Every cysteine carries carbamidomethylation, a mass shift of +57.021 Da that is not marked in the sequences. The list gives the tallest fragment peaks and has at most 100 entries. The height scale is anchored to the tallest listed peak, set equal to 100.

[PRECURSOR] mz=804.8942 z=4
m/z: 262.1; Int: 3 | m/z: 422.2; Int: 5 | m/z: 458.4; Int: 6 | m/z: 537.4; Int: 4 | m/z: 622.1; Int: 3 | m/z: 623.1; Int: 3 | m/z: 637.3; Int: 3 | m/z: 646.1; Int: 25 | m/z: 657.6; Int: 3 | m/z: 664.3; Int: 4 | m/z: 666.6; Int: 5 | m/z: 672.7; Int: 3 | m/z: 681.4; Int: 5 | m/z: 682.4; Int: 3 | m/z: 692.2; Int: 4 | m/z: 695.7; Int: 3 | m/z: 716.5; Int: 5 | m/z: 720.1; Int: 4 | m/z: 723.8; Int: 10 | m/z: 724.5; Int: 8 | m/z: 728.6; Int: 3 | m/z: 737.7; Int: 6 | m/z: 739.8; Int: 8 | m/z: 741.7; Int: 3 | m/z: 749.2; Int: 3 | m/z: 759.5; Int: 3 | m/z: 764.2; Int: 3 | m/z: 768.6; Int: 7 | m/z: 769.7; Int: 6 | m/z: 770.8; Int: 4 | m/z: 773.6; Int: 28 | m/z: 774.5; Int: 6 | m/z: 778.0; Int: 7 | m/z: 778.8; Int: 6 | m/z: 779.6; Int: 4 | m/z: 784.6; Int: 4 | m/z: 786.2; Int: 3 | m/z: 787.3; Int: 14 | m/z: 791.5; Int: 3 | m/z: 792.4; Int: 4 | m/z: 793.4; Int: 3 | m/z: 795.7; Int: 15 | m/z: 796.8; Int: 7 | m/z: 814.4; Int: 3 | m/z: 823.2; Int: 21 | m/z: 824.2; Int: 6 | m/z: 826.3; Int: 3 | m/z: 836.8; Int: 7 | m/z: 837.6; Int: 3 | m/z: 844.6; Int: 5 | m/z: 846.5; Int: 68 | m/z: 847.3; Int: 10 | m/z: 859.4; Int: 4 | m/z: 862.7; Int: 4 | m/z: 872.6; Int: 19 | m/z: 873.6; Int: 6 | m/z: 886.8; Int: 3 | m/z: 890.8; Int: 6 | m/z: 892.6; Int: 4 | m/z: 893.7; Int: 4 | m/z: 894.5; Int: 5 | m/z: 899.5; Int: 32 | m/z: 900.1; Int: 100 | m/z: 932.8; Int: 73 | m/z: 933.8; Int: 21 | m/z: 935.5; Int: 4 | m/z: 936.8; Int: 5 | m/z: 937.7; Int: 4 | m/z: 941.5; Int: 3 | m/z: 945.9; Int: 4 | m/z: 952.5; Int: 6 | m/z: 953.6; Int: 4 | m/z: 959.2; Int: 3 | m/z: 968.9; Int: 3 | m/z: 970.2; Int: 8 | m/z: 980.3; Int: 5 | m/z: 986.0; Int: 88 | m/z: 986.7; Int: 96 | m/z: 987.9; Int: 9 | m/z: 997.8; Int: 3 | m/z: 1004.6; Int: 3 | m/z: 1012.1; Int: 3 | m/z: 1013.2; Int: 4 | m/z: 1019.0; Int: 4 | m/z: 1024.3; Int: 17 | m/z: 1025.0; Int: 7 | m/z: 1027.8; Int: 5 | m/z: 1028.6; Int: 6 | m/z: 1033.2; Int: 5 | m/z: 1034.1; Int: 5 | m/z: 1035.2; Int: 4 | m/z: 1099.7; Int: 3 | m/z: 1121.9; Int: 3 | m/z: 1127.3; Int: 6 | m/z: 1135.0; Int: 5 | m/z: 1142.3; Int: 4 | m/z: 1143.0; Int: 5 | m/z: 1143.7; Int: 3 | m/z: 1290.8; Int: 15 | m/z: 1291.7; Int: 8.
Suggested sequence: FNCVCPRPLVTEVVVDEETKEEQPVSR
P(correct): 0.99
Modified residues: only the fixed ones; Chemical formula: C137H222N38O47S2; Monoisotopic mass: 3215.5591 Da; Precursor error: -3.5 ppm; Source protein: 28S ribosomal protein S28, mitochondrial (A0A8W8NEB6); Precursor neutral mass: 3215.548 Da; Stretches of unproven order: N2-C3, P6-E12, V15-Q23, P24-R27
Ions assigned:
mz,ion
422.2,b3
458.4,y4
773.6,y13^2+
787.3,b13^2+
823.2,y14^2+
846.5,y22^3+
872.6,y15^2+
899.5,y23^3+
932.8,y24^3+
986.0,y25^3+ or b25^3+
1024.3,y26^3+

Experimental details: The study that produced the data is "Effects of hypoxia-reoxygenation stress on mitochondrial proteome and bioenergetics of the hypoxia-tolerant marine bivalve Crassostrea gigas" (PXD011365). Taxon: Magallana gigas. Sample conditions: material: gill mitochondria; extract: phosphoprotein-enriched mitochondrial proteins. Proteolysis: trypsin. Low-resolution MS/MS; allow 0.5 m/z on fragment masses.